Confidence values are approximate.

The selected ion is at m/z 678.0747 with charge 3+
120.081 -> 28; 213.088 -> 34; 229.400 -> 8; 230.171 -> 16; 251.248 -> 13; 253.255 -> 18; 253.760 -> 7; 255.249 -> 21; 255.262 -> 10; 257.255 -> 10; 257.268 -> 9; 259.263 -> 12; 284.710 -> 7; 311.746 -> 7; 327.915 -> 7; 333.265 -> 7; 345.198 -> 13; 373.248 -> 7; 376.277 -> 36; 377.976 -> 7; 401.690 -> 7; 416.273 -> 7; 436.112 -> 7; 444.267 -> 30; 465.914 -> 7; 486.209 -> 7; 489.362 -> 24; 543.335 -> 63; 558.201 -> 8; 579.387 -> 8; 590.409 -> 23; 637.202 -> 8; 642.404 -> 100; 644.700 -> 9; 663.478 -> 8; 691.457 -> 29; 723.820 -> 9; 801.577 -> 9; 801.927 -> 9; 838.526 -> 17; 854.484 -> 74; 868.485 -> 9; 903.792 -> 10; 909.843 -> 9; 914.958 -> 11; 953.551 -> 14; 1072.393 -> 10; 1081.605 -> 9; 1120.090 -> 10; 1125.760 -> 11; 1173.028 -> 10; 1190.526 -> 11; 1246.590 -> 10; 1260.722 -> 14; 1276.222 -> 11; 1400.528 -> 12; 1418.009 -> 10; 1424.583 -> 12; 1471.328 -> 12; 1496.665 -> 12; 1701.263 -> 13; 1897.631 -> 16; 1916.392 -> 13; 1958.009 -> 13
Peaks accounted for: y(1) +K[TMT6plex] at 376.277 | y(2) +L at 489.362 | y(3) +T at 590.409 | y(4) +T at 691.457 | y(5) +F at 838.526 | b(1) +[TMT6plex]-D at 345.198 | b(2) +V at 444.267 | b(3) +V at 543.335 | b(4) +V at 642.404 | b(6) +PD at 854.484 | b(7) +V at 953.551 | b(9) +AG at 1081.605 | a(2) at 416.273 | internal PD at 213.088 | imm F at 120.081 | tag ion at 230.171
Match: [TMT6plex]-DVVVPDVAGIFTTLK[TMT6plex] 0.99
Mods: a TMT 6/10/11-plex tag on the N-terminus and a TMT 6/10/11-plex tag on K15 | Explained intensity: 52% | Bonds covered: 12 of 14 | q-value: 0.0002 | Organism: Mytilus galloprovincialis | Residues the ladder does not order: P5-D6, A8-G9

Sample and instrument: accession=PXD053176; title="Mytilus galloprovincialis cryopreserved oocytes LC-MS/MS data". organism=Mytilus galloprovincialis. Digestion was done with trypsin. MS/MS acquired on LTQ Orbitrap Elite.